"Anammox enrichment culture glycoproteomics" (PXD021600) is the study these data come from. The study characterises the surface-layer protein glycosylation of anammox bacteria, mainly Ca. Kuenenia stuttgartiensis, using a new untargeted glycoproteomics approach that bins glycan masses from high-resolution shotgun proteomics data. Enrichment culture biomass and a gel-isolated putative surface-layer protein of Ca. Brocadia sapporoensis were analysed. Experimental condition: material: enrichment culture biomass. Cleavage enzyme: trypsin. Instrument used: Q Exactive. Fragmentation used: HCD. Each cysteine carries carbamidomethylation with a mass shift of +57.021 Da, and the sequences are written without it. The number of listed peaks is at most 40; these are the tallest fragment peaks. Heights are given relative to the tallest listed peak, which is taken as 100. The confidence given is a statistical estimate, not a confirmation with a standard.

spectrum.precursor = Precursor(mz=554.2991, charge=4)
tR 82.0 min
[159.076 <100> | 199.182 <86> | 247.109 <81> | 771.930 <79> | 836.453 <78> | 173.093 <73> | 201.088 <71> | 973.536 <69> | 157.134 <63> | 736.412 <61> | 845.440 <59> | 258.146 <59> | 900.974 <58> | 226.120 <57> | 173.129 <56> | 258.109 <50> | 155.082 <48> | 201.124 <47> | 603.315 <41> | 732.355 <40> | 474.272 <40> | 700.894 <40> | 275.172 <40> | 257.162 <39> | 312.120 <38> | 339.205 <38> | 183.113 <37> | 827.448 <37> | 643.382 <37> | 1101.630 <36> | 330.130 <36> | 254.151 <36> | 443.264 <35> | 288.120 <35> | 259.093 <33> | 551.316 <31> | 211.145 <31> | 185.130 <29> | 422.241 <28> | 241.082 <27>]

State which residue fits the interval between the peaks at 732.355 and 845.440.
Delta = 113.085; match: leucine or isoleucine (L/I) (residue mass 113.084).

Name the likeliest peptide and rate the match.
1. AALSAEEAADALKKLEEAQQK (high)

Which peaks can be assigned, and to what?
157.134  AL-CO internal
159.076  SA internal
173.093  AE-CO internal
173.129  LS-CO internal
183.113  LS-H2O internal
185.130  AL internal
201.088  AE internal
201.124  LS internal
241.082  EE-H2O internal
257.162  y_2-H2O+
258.109  AAD internal
258.146  y_2-NH3+
259.093  EE internal
275.172  y_2+
288.120  SAE internal
312.120  AEE-H2O internal
330.130  AEE internal
474.272  y_4+
551.316  y_9++
603.315  y_5+
643.382  y_11++
700.894  y_12++
732.355  y_6+
736.412  y_13++
771.930  y_14++
827.448  y_15-H2O++
836.453  y_15++
845.440  y_7+
900.974  y_16++
973.536  y_8+
1101.630  y_9+

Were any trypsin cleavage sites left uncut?
Uncut after K13 and K14; total 2.